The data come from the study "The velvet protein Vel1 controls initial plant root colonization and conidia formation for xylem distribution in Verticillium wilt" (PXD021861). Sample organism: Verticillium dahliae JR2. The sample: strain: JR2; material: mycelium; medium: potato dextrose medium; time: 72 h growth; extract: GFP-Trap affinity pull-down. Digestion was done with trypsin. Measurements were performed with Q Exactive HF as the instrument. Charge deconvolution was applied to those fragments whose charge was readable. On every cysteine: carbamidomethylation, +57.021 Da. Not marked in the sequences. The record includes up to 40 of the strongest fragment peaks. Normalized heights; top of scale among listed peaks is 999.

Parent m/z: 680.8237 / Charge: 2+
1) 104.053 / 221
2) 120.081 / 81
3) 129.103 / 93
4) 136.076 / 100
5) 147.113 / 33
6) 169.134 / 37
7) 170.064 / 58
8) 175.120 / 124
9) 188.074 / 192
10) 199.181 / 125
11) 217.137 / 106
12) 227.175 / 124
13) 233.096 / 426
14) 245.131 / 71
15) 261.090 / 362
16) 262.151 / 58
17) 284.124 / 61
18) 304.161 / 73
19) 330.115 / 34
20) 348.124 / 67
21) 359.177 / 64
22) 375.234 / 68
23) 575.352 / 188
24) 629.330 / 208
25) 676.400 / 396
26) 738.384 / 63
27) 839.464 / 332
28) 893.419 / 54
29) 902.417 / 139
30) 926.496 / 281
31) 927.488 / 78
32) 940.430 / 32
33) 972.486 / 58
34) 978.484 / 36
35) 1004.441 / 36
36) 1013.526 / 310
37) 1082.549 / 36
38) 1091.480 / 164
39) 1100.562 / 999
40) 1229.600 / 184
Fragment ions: 175.120: y1 +R; 262.151: y2 +S; 375.234: y3 +L; 575.352: y5 +SI; 676.400: y6 +T; 839.464: y7 +Y; 926.496: y8 +S; 1013.526: y9 +S; 1100.562: y10 +S; 1229.600: y11 +E; 261.090: b2 +ME; 348.124: b3 +S; 1082.549: y10-H2O; 330.115: b3-H2O; 233.096: a2; 199.181: internal IL-CO; 227.175: internal IL; 104.053: imm. M; 136.076: imm. Y
Likeliest peptide: MESSSYTSILSR [0.99]
Chemical formula: C56H93N15O22S
Theoretical neutral mass: 1359.6340 Da
Mass error: -0.9 ppm
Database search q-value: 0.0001
Residues whose order the peaks leave open: S8-I9